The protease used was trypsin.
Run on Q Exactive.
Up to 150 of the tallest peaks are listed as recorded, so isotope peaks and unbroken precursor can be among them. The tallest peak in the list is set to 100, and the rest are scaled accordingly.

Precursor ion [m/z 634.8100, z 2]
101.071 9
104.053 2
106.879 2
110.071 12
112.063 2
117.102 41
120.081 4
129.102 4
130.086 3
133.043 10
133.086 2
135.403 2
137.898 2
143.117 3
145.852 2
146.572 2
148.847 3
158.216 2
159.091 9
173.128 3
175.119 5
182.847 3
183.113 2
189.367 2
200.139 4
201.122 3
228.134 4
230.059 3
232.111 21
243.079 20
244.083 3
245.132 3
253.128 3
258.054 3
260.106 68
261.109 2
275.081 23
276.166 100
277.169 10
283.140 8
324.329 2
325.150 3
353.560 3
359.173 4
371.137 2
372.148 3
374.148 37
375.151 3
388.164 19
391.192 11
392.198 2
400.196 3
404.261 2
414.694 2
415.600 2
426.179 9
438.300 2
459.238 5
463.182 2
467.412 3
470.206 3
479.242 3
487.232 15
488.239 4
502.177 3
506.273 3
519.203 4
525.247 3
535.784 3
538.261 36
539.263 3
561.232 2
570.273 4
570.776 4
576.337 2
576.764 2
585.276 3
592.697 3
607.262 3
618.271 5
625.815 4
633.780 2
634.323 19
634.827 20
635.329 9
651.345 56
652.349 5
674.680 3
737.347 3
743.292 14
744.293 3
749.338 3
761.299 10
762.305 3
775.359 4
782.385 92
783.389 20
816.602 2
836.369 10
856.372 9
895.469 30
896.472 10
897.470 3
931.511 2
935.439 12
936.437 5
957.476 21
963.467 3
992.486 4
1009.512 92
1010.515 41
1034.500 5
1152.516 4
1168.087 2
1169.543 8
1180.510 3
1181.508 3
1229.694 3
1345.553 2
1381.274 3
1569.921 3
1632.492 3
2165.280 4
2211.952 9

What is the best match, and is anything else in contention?
VC[+57.0215]NLMIFDTR
How sure: very high, 99%

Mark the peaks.
104.053 immonium M, 120.081 immonium F, 133.043 immonium C(cam), 175.119 y1, 200.139 NL-CO internal, 228.134 NL internal, 232.111 a2, 245.132 LM internal, 260.106 b2, 261.109 b2 13C, 275.081 C[+57.0215]N internal, 276.166 y2, 277.169 y2 13C, 359.173 NLM internal, 374.148 b3, 375.151 b3 13C, 388.164 C[+57.0215]NL internal, 391.192 y3, 392.198 MIF internal, 459.238 a4, 470.206 b4-NH3, 487.232 b4, 488.239 b4 13C, 519.203 C[+57.0215]NLM internal, 538.261 y4, 539.263 y4 13C, 576.764 y9-NH3^2, 585.276 y9^2, 618.271 b5, 651.345 y5, 652.349 y5 13C, 782.385 y6, 783.389 y6 13C, 895.469 y7, 896.472 y7 13C, 897.470 y7 13C2, 992.486 y8-NH3, 1009.512 y8, 1010.515 y8 13C, 1152.516 y9-NH3, 1169.543 y9

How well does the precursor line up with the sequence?
The calculated m/z equals 634.8099; accordingly, the error equals +0.1 ppm.

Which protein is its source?
MANSC domain containing 1 (MANSC1, A0A5F5Q0C3), residues 44 to 53.

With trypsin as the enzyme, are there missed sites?
Missed cleavages: none.